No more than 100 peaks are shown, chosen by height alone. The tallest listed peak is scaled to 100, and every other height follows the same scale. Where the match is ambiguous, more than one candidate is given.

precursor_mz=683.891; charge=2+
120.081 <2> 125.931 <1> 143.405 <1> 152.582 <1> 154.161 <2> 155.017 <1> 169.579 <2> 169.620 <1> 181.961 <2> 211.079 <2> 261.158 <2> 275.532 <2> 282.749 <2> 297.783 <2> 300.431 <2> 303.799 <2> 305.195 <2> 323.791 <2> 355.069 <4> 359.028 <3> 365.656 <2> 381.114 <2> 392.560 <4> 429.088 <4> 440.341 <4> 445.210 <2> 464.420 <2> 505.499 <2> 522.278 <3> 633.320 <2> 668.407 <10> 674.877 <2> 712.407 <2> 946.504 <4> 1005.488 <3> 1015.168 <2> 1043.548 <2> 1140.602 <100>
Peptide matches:
1) LLPPDYPIPSVR - 90%
Monoisotopic mass: 1365.7656 Da; Matched intensity: 64%; Backbone bonds with an ion: 4 of 11; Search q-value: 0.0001; Measured neutral mass: 1365.767 Da
Fragment ions:
- 1140.60: y10
- 668.41: y6
- 946.50: y8
- 522.28: y9²⁺
- 1043.55: y9
- 674.88: p-H2O²⁺

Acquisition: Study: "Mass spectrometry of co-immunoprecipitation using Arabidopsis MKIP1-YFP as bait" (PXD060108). Organism of origin: Arabidopsis thaliana. Sample conditions: strain: Col-0; extract: anti-YFP co-immunoprecipitate. The protease here was trypsin. Spectra were acquired on Q Exactive. Multiply charged fragments may be listed at their singly charged m/z, since the data were charge-deconvoluted.